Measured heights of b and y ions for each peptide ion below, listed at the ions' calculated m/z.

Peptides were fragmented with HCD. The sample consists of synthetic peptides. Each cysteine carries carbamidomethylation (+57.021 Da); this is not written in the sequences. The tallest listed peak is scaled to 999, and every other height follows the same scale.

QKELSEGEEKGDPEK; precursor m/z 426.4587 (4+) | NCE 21
147.1128; 71 "y1" / 187.1077; 29 "y3^2" / 293.6634; 43 "b5^2" / 330.1576; 57 "y9^3" /
337.1794; 29 "y6^2" / 358.1847; 57 "b6^2" / 373.2082; 657 "y3" / 386.2034; 29 "b3" /
401.7007; 157 "y7^2" / 402.1825; 114 "y11^3" / 444.2089; 100 "b12^3" / 451.2167; 29 "b8^2" /
466.2220; 43 "y8^2" / 494.7327; 999 "y9^2" / 499.2875; 29 "b4" / 519.5740; 29 "b14^3" /
525.5897; 114 "y14^3" / 545.2566; 71 "y5" / 559.2540; 528 "y10^2" / 586.3195; 29 "b5" /
602.7700; 357 "y11^2" / 659.3121; 43 "y12^2" / 665.8097; 14 "b12^2" / 673.3515; 14 "y6" /
723.8334; 57 "y13^2"

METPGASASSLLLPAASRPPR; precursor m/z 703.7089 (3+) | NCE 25
261.0904; 180 "b2" / 362.1380; 140 "b3" / 682.9041; 50 "y13^2" / 683.3947; 30 "y6" /
718.4226; 60 "y14^2" / 761.9387; 150 "y15^2" / 797.4572; 40 "y16^2" / 825.9680; 130 "y17^2" /
874.4943; 999 "y18^2" / 925.0181; 220 "y19^2" / 989.5394; 50 "y20^2"

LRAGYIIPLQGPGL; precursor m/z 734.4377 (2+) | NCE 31
189.1234; 30 "y2" / 270.1924; 10 "b2" / 286.1761; 589 "y3" / 343.1976; 490 "y4" /
442.7713; 30 "b8^2" / 471.2562; 130 "y5" / 561.3143; 30 "b5" / 584.3402; 30 "y6" /
591.8533; 40 "b11^2" / 674.3984; 180 "b6" / 681.3930; 539 "y7" / 787.4825; 999 "b7" /
794.4771; 50 "y8" / 884.5353; 20 "b8" / 997.6193; 200 "b9" / 1125.6779; 480 "b10" /
1182.6993; 370 "b11"

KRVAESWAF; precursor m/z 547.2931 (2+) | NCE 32
166.0863; 999 "y1" / 237.1234; 529 "y2" / 285.2033; 50 "b2" / 292.6794; 20 "b5^2" /
336.1954; 30 "b6^2" / 429.2350; 360 "b7^2" / 455.3089; 100 "b4" / 464.7536; 230 "b8^2" /
584.3515; 320 "b5" / 671.3835; 300 "b6" / 857.4628; 719 "b7" / 928.4999; 539 "b8" /
965.4839; 30 "y8"